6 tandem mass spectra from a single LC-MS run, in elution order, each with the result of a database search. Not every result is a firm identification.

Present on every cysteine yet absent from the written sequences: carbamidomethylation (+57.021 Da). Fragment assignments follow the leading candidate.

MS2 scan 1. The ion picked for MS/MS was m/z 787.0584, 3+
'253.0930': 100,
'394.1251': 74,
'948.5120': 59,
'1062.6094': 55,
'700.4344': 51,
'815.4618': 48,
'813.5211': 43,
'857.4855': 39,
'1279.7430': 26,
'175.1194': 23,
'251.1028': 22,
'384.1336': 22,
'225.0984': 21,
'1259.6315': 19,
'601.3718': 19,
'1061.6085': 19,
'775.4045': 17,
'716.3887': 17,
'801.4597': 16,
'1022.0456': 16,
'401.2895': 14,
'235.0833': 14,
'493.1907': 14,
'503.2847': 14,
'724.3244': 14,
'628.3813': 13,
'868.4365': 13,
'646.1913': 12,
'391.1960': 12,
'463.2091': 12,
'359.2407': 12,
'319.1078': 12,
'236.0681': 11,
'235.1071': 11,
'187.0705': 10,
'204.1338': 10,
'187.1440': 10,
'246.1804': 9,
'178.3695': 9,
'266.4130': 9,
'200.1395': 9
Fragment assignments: 175.1194 is y1; 401.2895 is y3; 601.3718 is y5; 700.4344 is y6; 813.5211 is y7; 1279.7430 is y11; 857.4855 is y15(2+); 253.0930 is b2; 384.1336 is b3; 646.1913 is b5; 1061.6085 is y9-18; 235.0833 is b2-18; 225.0984 is a2
Proposed peptides:
- DHMDM[+15.9949]PSLHSLEHLVAEIIR [0.85]
- something unlisted [0.15]

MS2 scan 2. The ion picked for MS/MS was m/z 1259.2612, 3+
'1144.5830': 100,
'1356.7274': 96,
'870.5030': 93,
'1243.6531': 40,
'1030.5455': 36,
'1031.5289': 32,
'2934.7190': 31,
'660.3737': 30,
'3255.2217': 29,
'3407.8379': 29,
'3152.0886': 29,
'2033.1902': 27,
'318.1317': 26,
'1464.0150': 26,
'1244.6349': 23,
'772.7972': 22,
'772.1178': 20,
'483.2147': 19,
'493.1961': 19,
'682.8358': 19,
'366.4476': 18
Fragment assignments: 660.3737 is y6; 870.5030 is y8; 1030.5455 is y9; 1144.5830 is y10; 1243.6531 is y11; 1356.7274 is y12; 318.1317 is b3
Proposed peptides:
- TTDLNNM[+15.9949]CMFDGYTHYLNLVLVNCPIELSGVR [0.30]
- TTDLNNMCM[+15.9949]FDGYTHYLNLVLVNCPIELSGVR [0.30]
- something unlisted [0.40]
The site of the modification is ambiguous.

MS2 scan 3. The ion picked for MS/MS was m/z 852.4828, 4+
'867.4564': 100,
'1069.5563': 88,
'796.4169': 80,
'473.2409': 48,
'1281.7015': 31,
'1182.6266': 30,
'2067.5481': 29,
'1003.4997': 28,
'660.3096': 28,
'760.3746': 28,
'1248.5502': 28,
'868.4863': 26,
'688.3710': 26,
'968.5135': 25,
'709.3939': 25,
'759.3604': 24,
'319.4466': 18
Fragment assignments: 709.3939 is y6; 796.4169 is y7; 867.4564 is y8; 968.5135 is y9; 1069.5563 is y10; 1182.6266 is y11; 1281.7015 is y12; 660.3096 is b6; 759.3604 is b7; 1003.4997 is b9; 473.2409 is PFID internal
Proposed peptides:
- VESMNVVPFIDIMLVLLVIVLTTASFVQTSK [0.90]

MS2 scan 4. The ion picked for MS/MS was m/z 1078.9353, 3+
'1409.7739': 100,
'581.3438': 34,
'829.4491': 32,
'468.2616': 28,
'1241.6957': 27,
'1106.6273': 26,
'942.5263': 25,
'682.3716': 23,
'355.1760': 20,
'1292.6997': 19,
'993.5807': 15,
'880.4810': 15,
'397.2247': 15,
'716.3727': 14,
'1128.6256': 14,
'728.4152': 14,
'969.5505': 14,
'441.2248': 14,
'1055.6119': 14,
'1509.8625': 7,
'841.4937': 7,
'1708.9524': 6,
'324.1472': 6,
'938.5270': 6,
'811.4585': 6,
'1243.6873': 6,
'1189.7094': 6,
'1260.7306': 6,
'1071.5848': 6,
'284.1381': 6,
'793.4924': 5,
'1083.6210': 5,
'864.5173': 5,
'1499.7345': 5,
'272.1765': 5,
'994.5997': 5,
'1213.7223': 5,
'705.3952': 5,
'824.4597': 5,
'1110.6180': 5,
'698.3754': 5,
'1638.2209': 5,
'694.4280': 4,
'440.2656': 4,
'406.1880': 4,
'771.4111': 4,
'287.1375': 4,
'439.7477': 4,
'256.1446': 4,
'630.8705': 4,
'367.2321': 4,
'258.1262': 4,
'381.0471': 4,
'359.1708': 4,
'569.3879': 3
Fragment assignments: 441.2248 is y3; 682.3716 is y5; 1055.6119 is y8; 1409.7739 is y11; 705.3952 is y11(2+); 1708.9524 is y13; 716.3727 is b6; 829.4491 is b7; 942.5263 is b8; 1071.5848 is b9; 1128.6256 is b10; 1241.6957 is b11; 698.3754 is b6-18; 811.4585 is b7-18; 1110.6180 is b10-18; 256.1446 is PW-28 internal; 258.1262 is AW internal; 284.1381 is PW internal; 324.1472 is HW internal; 355.1760 is PAW internal; 359.1708 is TAW internal; 397.2247 is PWL internal; 468.2616 is PWLA internal; 581.3438 is PWLAI internal; 694.4280 is PWLAII internal; 728.4152 is PAWLLF internal
Proposed peptides:
- FTPWLAIIEGILTAWIPAWLLFIQHWV [0.90]

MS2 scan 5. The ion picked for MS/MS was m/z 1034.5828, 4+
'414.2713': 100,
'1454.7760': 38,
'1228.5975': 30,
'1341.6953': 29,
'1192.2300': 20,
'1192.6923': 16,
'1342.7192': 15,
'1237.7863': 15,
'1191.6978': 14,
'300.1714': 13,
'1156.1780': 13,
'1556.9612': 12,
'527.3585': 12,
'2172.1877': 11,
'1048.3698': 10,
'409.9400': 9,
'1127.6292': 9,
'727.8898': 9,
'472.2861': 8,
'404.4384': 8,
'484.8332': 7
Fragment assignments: 414.2713 is y4; 527.3585 is y5; 1237.7863 is y11; 1556.9612 is y14; 1156.1780 is y20(2+); 1191.6978 is y21(2+); 1228.5975 is b11; 1341.6953 is b12; 1454.7760 is b13; 300.1714 is IW internal
Proposed peptides:
- VLGITEGDWWAIIWLAWGVLWLTAFIENILKIPLGK [0.90]

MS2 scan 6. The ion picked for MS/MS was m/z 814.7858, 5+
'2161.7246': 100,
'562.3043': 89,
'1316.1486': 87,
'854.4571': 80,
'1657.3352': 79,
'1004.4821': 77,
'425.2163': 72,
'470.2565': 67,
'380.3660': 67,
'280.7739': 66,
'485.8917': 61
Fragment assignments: 470.2565 is b5; 854.4571 is b9
Proposed peptides:
- GAEIVLDGVEYM[+15.9949]VLELEDILGIVGSGSCCHTNSHDHK [0.60]
- something unlisted [0.40]

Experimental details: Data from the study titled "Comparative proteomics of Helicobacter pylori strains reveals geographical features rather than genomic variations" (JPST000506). Recorded for this sample: organism: Helicobacter pylori. Protein cleavage by trypsin.